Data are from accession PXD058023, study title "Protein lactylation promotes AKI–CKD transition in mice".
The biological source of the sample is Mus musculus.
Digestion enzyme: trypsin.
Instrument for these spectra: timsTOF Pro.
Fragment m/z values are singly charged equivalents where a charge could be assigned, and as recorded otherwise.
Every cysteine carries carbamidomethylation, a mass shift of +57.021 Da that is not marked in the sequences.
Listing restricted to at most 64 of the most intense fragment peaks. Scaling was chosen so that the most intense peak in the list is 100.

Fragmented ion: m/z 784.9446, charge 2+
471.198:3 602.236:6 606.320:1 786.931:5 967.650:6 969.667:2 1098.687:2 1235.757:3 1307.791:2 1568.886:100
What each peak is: y8 (967.650), y9 +M (1098.687), y10 +H (1235.757), b4 (471.198), b5 +M (602.236), precursor (1568.886)
Candidates: {"DFAHMPLLK(+86.04)AVIK": "long shot, 25%", "DFAHMPLLKAVIK(+86.04)": "long shot, 5%"}
Same sequence; the site is what is uncertain.
Observed mass: 1567.875 Da